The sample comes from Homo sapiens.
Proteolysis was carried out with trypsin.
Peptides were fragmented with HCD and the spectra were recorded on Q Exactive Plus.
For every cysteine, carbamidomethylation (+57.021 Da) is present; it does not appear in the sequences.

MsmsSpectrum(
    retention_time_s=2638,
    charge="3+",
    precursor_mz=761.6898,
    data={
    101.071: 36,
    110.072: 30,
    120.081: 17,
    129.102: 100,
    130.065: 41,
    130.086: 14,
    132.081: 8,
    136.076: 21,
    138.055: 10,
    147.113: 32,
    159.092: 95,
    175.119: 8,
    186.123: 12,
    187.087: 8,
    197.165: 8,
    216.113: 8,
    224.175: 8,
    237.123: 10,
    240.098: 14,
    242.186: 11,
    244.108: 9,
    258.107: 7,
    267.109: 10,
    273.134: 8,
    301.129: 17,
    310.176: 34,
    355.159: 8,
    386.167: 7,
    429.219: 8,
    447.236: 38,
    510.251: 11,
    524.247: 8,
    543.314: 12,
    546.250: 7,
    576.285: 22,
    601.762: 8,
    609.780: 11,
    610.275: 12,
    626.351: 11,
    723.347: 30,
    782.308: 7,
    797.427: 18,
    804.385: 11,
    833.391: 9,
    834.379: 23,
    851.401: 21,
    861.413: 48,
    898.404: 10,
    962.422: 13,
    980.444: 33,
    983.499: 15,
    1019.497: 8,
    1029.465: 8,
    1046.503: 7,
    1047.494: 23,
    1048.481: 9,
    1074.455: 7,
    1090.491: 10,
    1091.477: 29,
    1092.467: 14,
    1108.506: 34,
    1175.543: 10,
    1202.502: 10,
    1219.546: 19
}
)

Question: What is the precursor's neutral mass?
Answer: The neutral mass is 2282.048 Da, from (m/z − 1.00728) × 3.

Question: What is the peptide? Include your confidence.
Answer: {"KLTEAM(ox)GGGWQQEQFEHYK": 0.99}

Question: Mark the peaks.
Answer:
imm. Q 101.071
imm. H 110.072
imm. F 120.081
y1-H2O 129.102
y1-NH3 130.086
imm. Y 136.076
y1 147.113
imm. W 159.092
internal-GW-CO 216.113
b2-H2O 224.175
internal-QE-H2O 240.098
b2 242.186
internal-GW 244.108
internal-QE 258.107
internal-EH 267.109
internal-HY-CO 273.134
internal-HY 301.129
y2 310.176
internal-QQE 386.167
y3 447.236
b10(2+) 524.247
b5 543.314
y9-H2O(2+) 609.780
y9-NH3(2+) 610.275
b6-CH4SO 626.351
y5 723.347
b8 804.385
y6-H2O 833.391
y6-NH3 834.379
y6 851.401
b9 861.413
y7 980.444
b10-CH4SO 983.499
a10 1019.497
b10 1047.494
y8-H2O 1090.491
y8-NH3 1091.477
y8 1108.506
b11 1175.543
y9-NH3 1219.546

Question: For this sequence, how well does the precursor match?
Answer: The computed m/z is 761.6881; the error is therefore +2.2 ppm.

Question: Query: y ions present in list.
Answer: y1, y2, y3, y5, y6, y7 and y8.

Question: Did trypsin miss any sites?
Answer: The missed-cleavage count is 1, with no cut after K1.

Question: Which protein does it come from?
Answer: Switch-associated protein 70 (SWAP70, Q9UH65), residues 145 to 163.